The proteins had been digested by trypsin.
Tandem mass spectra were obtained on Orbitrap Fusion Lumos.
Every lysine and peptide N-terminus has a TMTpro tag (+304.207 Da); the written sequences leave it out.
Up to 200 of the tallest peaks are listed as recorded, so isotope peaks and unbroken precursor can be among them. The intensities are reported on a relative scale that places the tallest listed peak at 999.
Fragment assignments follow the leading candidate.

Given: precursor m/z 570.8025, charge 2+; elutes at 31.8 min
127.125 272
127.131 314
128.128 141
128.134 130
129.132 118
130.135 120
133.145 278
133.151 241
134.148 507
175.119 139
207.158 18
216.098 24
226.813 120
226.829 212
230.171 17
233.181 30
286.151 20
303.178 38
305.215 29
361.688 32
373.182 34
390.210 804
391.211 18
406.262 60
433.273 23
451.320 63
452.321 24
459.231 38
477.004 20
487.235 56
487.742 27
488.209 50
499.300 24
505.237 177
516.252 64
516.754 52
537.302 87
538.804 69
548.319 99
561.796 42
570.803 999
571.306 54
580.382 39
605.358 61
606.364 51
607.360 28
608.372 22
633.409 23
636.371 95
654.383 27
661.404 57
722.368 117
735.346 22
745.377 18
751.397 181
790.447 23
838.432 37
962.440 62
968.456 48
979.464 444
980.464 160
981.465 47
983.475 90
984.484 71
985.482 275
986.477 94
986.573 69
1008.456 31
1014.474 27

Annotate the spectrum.
570.803 → p^2
390.210 → y3
134.148 → reporter
127.131 → reporter
133.145 → reporter
127.125 → reporter
133.151 → reporter
751.397 → b4
505.237 → y4
128.128 → reporter
175.119 → y1
128.134 → reporter
130.135 → reporter
129.132 → reporter
636.371 → b3
537.302 → b2
406.262 → b1
571.306 → p^2 M+1
488.209 → y4-NH3
561.796 → p-H2O^2
303.178 → y2
838.432 → b5
373.182 → y3-NH3
305.215 → intact tag
216.098 → internal-SQ
608.372 → a3
735.346 → y6
286.151 → y2-NH3
391.211 → y3 M+1

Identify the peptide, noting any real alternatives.
1. TMVN[Deamidated]SQR (confidence 99%)

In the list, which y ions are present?
y1, y2, y3, y4 and y6.

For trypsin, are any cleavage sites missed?
None were missed.